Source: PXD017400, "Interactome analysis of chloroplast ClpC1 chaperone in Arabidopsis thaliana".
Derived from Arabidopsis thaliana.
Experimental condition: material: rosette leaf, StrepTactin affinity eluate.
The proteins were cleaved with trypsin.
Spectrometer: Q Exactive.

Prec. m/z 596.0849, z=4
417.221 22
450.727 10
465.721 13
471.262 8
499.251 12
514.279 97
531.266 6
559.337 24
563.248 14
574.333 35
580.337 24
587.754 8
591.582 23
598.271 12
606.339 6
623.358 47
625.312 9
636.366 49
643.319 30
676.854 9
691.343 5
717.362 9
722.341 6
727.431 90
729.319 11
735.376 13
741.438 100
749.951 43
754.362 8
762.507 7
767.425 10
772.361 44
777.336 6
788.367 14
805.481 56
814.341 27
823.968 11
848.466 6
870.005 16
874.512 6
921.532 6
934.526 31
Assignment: RSGLGYTIIRPGPLKEEPGGQR [0.99]
Modified residues: none
Formula: C104H173N33O31
Theoretical neutral mass: 2380.2975 Da
Precursor mass error: +5.4 ppm
Bond coverage: 11 of 21
Neutral mass: 2380.310 Da
Order not shown by the fragments: R1-G5, I9-R10, P11-G12, P13-L14, G19-R22
Peak identities:
y4 417.221
y8^2 450.727
b5 471.262
y5 514.279
b10^2 559.337
b16^3 580.337
parent-18^4 591.582
b17^3 623.358
y6-18 625.312
b12^2 636.366
y6 643.319
b7-18 717.362
b7 735.376
b14^2 741.438
y7-18 754.362
y14^2 767.425
y7 772.361
b15^2 805.481
y15^2 823.968
b8 848.466
b16^2 870.005
y16^2 874.512
b17^2 934.526